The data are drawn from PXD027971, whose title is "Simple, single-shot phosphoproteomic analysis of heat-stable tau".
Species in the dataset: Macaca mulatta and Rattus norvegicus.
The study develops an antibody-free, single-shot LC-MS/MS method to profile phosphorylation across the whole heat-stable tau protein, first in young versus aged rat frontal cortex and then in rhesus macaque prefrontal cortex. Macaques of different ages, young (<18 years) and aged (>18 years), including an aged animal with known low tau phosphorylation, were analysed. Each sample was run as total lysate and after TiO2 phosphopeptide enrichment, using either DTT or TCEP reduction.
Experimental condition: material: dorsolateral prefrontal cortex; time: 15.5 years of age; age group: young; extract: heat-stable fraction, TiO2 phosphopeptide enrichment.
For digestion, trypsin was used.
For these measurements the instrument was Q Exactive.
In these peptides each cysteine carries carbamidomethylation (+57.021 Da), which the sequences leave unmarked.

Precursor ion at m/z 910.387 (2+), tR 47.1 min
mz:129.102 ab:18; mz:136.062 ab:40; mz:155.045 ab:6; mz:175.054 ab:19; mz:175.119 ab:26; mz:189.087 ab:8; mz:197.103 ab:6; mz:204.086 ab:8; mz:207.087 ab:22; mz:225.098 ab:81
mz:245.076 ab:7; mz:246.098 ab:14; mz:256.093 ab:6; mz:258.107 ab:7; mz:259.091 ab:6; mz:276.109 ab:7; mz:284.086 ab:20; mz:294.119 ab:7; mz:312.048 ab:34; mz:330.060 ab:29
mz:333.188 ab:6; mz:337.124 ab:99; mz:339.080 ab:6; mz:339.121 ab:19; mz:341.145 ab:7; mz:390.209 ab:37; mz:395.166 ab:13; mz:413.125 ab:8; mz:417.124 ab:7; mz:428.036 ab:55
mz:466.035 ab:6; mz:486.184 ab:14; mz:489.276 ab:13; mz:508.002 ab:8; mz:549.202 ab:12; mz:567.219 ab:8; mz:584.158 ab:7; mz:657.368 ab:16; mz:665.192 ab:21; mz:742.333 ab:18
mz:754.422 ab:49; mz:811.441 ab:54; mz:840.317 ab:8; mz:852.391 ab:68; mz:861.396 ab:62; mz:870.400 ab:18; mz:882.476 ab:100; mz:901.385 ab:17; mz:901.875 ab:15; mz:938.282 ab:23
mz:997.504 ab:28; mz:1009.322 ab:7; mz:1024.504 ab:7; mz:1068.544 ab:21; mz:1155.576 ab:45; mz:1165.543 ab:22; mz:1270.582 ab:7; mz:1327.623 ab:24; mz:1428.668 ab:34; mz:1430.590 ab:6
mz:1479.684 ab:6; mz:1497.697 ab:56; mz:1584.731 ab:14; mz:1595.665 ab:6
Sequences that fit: {"HSS[+79.9663]TGDSADAGPPAVGSAR": "probable", "HSST[+79.9663]GDSADAGPPAVGSAR": "outside chance"}
Too few site-determining ions to place the modification firmly.
PTMs: phosphorylation on S3
Formula: C69H111N24O32P
Intensity explained: 58%
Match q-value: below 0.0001
Measured neutral mass: 1818.759 Da
Residues the ladder does not order: H1-S2, G5-D6, P13-A14, S17-A18
Fragment annotation for the first candidate:
y10 882.476
b2 225.098
precursor-H3PO4 2+ 861.396
y17-H3PO4 1497.697
y9 811.441
y8 754.422
y13 1155.576
y4 390.209
y16 1428.668
y11 997.504
y1 175.119
y15 1327.623
b9 938.282
b2-H2O 207.087
y12 1068.544
b6 665.192
precursor-H2O 2+ 901.385
y7 657.368
precursor-NH3 2+ 901.875
y18-H3PO4 1584.731
y5 489.276
b4-H3PO4 395.166
b6-H3PO4 567.219
b9-H3PO4 840.317
b3-H3PO4 294.119
b10 1009.322
int DAGP 341.145
int ADA 258.107
a2 197.103
y17 1595.665
y3 333.188